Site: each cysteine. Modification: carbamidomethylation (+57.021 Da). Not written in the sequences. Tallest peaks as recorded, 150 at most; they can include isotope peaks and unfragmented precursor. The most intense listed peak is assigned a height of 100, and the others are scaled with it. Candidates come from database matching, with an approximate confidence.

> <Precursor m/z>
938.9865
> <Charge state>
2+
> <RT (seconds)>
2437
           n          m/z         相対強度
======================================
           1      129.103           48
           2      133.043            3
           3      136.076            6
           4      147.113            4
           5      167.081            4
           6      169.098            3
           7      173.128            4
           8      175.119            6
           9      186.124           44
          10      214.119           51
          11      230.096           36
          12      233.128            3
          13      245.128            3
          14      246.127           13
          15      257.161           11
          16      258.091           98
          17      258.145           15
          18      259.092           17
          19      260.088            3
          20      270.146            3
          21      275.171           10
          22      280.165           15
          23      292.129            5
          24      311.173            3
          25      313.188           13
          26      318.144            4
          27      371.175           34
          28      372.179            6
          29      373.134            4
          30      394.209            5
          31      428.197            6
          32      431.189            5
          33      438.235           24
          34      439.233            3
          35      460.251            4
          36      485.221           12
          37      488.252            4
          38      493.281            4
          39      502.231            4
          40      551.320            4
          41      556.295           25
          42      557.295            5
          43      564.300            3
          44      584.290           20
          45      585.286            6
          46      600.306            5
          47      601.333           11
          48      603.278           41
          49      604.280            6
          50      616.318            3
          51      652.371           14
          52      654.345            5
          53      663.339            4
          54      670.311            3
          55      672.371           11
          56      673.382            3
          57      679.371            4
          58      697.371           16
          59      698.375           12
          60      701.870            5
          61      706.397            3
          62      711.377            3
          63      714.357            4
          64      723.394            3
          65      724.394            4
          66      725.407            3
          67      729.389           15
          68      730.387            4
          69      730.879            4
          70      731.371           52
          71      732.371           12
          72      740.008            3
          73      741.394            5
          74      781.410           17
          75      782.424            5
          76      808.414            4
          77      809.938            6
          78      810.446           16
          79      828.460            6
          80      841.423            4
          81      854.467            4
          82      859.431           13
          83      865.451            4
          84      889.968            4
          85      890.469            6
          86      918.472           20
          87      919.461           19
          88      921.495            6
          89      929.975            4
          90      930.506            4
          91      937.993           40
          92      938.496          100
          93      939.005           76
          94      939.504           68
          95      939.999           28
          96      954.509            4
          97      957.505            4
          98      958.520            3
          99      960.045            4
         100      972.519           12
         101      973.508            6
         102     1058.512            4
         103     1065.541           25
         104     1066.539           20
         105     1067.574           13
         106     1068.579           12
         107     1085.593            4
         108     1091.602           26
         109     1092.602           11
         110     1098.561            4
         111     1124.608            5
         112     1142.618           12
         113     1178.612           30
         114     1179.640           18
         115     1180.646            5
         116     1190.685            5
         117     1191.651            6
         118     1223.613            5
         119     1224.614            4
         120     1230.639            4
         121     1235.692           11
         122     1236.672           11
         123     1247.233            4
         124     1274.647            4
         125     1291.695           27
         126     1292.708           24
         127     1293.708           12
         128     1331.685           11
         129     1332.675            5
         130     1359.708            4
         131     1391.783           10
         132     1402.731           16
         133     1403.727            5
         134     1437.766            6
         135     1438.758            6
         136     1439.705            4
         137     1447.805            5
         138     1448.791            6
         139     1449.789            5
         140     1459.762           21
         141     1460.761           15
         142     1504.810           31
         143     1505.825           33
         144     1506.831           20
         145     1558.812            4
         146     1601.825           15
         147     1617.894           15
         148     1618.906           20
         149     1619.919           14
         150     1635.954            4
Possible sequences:
1) [+43.0058]-QSIGGVILFHETLYQK picked at isotope +1	0.75
2) [+43.0058]-Q[+0.9840]SIGGVILFHETLYQK	0.15
Either deamidation, or the instrument picked a heavier isotope.
Species: Homo sapiens
Labelled peaks, assuming the first: 214.119 internal-GGV; 129.103 y1-H2O; 1505.825 y13 iso1; 1504.810 y13; 1178.612 y9; 1291.695 y10; 1065.541 y8; 1292.708 y10 iso1; 438.235 y3; 1066.539 y8 iso1; 918.472 y7; 1618.906 y14 iso1; 1506.831 y13 iso2; 781.410 y6; 1601.825 b14; 258.145 y2-NH3; 1617.894 y14; 652.371 y5; 1619.919 y14 iso2; 1293.708 y10 iso2; 257.161 y2-H2O; 275.171 y2; 136.076 immonium Y; 1447.805 y12; 654.345 b12-H2O 2+; 929.975 prec-NH3 2+; 147.113 y1; 663.339 b12 2+; 551.320 y4; 724.394 y12 2+; 865.451 b15 2+; 711.377 b13-NH3 2+

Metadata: This sample is of Homo sapiens origin. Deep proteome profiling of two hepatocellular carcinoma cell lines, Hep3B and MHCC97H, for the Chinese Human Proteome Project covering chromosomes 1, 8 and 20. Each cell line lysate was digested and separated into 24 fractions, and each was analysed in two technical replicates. The sample: run type: fraction series; strain: Hep3B; material: cells; health: hepatocellular carcinoma; method: Q Exactive, data-dependent LC-MS/MS; fraction: fraction 17. Precursors were fragmented using HCD.